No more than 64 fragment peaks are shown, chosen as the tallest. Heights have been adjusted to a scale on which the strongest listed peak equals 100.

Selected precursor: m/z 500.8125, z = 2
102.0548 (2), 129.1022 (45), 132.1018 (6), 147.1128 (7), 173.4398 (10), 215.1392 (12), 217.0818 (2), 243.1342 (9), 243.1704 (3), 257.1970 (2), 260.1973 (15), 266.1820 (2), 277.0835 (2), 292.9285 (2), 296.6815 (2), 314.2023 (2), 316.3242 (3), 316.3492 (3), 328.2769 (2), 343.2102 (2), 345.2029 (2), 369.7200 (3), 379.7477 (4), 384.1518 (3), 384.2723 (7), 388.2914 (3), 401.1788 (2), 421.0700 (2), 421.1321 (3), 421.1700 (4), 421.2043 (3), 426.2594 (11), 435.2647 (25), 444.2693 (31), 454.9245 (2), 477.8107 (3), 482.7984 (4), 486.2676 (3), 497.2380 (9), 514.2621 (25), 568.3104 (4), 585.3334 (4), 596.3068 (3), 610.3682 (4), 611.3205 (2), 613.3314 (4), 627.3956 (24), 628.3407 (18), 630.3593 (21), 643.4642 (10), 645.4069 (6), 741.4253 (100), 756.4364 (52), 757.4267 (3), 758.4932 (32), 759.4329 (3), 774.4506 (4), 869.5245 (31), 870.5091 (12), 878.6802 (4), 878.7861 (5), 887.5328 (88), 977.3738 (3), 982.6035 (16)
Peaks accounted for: y1 +I (132.1018) | y2 +K (260.1973) | y3 +K (388.2914) | y5 +RV (643.4642) | y6 +D (758.4932) | y6^2 (379.7477) | y7 +E (887.5328) | y7^2 (444.2693) | b2 +IE (243.1342) | b4 +DR (514.2621) | b5 +V (613.3314) | b6 +K (741.4253) | b7 +K (869.5245) | b7^2 (435.2647) | y2-NH3 (243.1704) | y7-NH3 (870.5091) | b4-NH3 (497.2380) | b5-NH3 (596.3068) | b7-H2O^2 (426.2594) | a2 (215.1392) | a4 (486.2676) | a5 (585.3334) | internal KK (257.1970) | internal RVK (384.2723) | internal EDR (401.1788) | imm E (102.0548)
What it could be:
* IEDRVKKI (99%)
Formula: C44H81N13O13 | Theoretical neutral mass: 999.6077 Da | Bonds covered: 7 of 7 | Protein's organism: Homo sapiens | Neutral mass: 999.610 Da | Residues whose order the peaks leave open: none

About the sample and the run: Source organism: Homo sapiens. The peptides were analyzed without enzymatic digestion. Data were collected on Orbitrap Fusion.